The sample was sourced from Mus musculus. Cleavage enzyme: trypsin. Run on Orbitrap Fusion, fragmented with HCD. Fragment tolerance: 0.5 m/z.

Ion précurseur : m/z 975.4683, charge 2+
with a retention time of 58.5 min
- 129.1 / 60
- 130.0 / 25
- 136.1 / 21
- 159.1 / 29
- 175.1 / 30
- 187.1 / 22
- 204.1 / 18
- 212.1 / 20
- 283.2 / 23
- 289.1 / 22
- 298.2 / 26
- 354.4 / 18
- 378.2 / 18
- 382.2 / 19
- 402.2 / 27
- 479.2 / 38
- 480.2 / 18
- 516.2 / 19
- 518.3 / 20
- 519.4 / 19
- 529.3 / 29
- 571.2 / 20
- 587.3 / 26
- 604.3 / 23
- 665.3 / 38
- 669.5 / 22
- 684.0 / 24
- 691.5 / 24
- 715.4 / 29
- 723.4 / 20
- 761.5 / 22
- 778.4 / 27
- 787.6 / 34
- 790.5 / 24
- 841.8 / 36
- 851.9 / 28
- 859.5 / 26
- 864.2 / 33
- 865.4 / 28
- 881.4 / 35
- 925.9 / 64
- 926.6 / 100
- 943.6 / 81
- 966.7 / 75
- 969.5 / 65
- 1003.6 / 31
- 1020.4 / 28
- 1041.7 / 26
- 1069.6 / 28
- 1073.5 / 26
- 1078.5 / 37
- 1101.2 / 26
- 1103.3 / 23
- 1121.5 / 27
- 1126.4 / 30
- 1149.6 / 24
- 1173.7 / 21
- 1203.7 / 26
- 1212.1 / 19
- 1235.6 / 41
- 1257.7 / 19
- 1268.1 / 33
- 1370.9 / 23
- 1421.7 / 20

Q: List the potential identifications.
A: {"VPNAM(ox)SVNDEVLSVTACGK": "very strong, 99%"}

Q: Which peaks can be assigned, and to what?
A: 129.1 is y1-H2O | 187.1 is y2-NH3 | 204.1 is y2 | 283.2 is a3 | 289.1 is y3-H2O | 354.4 is a4 | 378.2 is y4 | 382.2 is b4 | 479.2 is y5 | 529.3 is b5 | 665.3 is y7 | 715.4 is b7 | 761.5 is y8-NH3 | 778.4 is y8 | 859.5 is y9-H2O | 925.9 is y18²⁺ | 966.7 is precursor-H2O²⁺ | 1073.5 is b10 | 1121.5 is y11 | 1235.6 is y12 | 1421.7 is y14

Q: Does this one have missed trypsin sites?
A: No, none.

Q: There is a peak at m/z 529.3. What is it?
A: m/z 529.3 is b5: the first 5 residues (VPNAM), charge 1+.

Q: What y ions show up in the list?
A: y2, y4, y5, y7, y8, y11, y12, y14 and y18.

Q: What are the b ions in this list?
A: b4, b5, b7 and b10.